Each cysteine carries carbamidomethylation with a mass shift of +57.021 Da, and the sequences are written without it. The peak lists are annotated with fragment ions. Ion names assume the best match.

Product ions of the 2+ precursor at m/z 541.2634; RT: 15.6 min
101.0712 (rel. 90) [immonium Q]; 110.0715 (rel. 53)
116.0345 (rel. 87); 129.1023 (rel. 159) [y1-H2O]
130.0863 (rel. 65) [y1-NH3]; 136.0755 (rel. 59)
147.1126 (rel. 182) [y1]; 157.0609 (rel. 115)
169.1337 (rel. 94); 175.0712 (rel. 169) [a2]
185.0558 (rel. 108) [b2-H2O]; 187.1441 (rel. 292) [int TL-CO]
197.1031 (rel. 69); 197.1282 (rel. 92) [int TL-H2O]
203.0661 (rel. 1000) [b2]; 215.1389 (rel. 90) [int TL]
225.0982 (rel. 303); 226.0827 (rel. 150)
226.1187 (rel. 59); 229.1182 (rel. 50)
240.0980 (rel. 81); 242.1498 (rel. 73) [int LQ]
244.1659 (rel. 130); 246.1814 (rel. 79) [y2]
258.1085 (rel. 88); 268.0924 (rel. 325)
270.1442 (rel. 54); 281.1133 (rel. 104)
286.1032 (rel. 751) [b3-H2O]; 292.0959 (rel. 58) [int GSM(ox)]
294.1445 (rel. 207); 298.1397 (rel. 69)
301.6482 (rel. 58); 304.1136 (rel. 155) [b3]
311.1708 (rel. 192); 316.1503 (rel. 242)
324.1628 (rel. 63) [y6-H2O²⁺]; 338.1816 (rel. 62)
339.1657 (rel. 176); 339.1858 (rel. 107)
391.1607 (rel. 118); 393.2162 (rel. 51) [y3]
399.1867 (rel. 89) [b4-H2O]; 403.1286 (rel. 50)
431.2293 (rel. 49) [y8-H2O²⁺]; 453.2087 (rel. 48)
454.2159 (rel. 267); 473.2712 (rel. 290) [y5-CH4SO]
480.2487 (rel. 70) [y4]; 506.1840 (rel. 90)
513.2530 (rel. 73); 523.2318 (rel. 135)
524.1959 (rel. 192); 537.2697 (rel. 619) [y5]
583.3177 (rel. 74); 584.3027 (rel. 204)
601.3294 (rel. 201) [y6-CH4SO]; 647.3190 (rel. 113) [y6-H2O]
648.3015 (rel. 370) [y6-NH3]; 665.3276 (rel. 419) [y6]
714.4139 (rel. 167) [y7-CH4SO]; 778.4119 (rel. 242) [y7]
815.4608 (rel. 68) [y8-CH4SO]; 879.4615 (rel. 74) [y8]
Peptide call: DSTLQGSM(ox)VK (prob. 99%)
Chemical formula: C43H76N12O18S
Monoisotopic mass: 1080.5121 Da
Explained intensity: 60%
Cleavages seen: 8 of 9
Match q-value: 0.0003
Observed mass: 1080.512 Da

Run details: The material is from Xenopus laevis. Digest: trypsin. Instrument and fragmentation method: Q Exactive HF-X, HCD.